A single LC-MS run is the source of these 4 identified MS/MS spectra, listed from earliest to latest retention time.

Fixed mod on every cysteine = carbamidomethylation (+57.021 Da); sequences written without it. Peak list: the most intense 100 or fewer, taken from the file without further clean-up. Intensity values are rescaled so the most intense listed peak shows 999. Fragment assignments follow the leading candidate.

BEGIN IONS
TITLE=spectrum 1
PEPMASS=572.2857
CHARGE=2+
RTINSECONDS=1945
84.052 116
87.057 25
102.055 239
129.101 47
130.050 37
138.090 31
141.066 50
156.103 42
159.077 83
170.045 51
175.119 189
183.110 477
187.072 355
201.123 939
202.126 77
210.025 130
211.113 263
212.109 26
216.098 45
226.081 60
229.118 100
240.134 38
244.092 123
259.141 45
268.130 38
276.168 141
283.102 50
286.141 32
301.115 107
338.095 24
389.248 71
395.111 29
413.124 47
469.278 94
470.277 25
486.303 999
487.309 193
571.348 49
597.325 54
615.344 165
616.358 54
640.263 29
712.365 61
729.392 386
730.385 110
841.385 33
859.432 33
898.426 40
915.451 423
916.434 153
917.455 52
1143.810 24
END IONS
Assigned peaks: 175.119 y1; 276.168 y2; 389.248 y3; 486.303 y4; 615.344 y5; 729.392 y6; 915.451 y8; 229.118 b2; 286.141 b3; 259.141 y2-NH3; 469.278 y4-NH3; 597.325 y5-H2O; 712.365 y6-NH3; 898.426 y8-NH3; 268.130 b3-H2O; 640.263 b6-H2O; 102.055 a1; 201.123 a2; 159.077 int GE-CO; 187.072 int GE; 216.098 int EN-CO; 226.081 int EN-H2O; 244.092 int EN; 283.102 int GEN-H2O; 301.115 int GEN; 87.057 immonium N; 202.126 a2 13C; 470.277 y4-NH3 13C; 487.309 y4 13C
Proposed sequence: EVGENEPLTR
Assignment confidence: 99%

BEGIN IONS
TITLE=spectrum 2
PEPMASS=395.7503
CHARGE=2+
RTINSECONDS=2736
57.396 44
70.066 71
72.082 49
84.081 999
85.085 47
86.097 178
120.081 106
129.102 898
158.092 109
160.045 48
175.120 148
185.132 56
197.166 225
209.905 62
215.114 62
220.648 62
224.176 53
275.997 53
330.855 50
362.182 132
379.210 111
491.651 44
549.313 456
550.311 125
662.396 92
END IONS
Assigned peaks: 175.120 y1; 379.210 y3; 549.313 y5; 662.396 y6; 158.092 y1-NH3; 215.114 y2-NH3; 362.182 y3-NH3; 224.176 b2-H2O; 72.082 immonium V; 84.081 immonium K-NH3; 86.097 immonium L/I; 120.081 immonium F; 85.085 immonium K-NH3 13C
Proposed sequence: KIAVFGR
Assignment confidence: 99%

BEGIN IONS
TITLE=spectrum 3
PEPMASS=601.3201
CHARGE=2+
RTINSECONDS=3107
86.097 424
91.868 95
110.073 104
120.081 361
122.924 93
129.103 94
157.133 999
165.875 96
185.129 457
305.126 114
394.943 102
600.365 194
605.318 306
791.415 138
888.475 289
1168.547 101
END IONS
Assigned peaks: 605.318 y5; 791.415 y7; 888.475 y8; 185.129 b2; 129.103 y1-H2O; 157.133 a2; 86.097 immonium L/I
Proposed sequence: AIEPSVTELDK
Assignment confidence: 90%

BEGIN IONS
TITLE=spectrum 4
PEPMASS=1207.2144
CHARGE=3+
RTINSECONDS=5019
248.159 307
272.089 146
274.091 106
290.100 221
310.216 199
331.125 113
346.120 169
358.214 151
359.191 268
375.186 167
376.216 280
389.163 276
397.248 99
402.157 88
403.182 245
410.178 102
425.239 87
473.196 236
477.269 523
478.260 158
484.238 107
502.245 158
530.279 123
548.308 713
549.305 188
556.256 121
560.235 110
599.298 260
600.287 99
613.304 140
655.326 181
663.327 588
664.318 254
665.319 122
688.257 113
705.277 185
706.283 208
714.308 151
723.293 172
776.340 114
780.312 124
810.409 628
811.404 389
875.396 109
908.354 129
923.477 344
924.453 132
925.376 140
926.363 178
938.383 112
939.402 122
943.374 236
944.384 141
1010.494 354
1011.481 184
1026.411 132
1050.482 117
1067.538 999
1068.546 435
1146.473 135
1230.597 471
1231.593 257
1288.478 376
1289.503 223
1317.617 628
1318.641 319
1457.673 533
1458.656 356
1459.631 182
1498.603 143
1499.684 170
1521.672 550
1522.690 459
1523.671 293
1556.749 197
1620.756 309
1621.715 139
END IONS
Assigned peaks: 248.159 y2; 376.216 y3; 477.269 y4; 548.308 y5; 663.327 y6; 810.409 y7; 923.477 y8; 1010.494 y9; 1067.538 y10; 1230.597 y11; 1317.617 y12; 1521.672 y14; 1620.756 y15; 473.196 b5; 560.235 b6; 723.293 b7; 780.312 b8; 943.374 b9; 1288.478 b12; 1498.603 b14; 358.214 y3-H2O; 359.191 y3-NH3; 1556.749 y15-CH4SO; 705.277 b7-H2O; 925.376 b9-H2O; 926.363 b9-NH3; 1026.411 b10-H2O; 331.125 int SNE; 346.120 int TED; 389.163 int VSSD; 402.157 int ASNE; 403.182 int SSDI; 425.239 int DPIV; 599.298 int PIVSSD; 944.384 b9 13C; 1068.546 y10 13C; 1231.593 y11 13C
Proposed sequence: AASNESYGYTEDPIVSSDIVGM[+15.9949]SYGSLFDATQTK
Assignment confidence: 99%

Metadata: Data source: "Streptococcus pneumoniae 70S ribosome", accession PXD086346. The sample was prepared from Streptococcus pneumoniae TIGR4. The study checks for ribosomal protein bL27 and its N-terminal processing in purified 70S ribosomes of Streptococcus pneumoniae. Ribosomes from wild-type TIGR4 are compared with those from a TIGR4 mutant lacking the Prp protease, one run each. Recorded for this sample: strain: TIGR4; material: purified 70S ribosome; extract: in-gel trypsin digest, three gel slices. Proteolysis was carried out with trypsin. Measurements were performed with Q Exactive HF as the instrument.